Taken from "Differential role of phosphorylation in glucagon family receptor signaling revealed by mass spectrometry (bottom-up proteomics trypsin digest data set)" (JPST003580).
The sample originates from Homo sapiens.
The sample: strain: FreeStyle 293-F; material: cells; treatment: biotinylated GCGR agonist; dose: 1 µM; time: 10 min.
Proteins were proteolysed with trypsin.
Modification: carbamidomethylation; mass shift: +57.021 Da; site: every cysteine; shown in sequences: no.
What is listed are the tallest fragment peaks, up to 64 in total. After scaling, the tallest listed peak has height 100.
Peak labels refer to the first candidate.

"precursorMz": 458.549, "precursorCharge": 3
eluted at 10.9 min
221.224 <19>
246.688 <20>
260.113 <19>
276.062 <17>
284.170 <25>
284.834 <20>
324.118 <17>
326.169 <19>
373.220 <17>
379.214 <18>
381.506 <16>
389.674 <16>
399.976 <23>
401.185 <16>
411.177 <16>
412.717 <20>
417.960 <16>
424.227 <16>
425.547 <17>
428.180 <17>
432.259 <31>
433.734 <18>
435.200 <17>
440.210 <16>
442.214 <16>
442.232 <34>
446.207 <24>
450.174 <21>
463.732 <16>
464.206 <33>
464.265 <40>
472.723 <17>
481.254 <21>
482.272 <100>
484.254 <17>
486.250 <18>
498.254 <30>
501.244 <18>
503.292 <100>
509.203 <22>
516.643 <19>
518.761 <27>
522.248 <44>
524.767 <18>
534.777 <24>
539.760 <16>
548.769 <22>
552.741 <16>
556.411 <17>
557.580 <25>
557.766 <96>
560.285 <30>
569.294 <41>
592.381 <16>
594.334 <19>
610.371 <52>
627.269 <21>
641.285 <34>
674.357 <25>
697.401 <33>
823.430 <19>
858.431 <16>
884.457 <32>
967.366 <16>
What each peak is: 284.170 -> y(2) +HK, 482.272 -> y(4) +PT, 610.371 -> y(5) +K, 697.401 -> y(6) +S, 442.232 -> y(8)(2+) +DA, 522.248 -> y(9)(2+) +C, 557.766 -> y(10)(2+) +A, 464.265 -> y(4)-H2O, 548.769 -> y(10)-H2O(2+)
Suggested sequence: CVACDASKPTHK
Confidence: very high, 99%
Modified residues: only the fixed ones
Bonds covered: 7 of 11
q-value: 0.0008
Source protein: E3 SUMO-protein ligase RanBP2 (RANBP2, P49792)
Position in protein: 1801-1812
Protein's organism: Homo sapiens
Order not fixed by the main ion series: C1-V2, D5-A6, P9-T10, H11-K12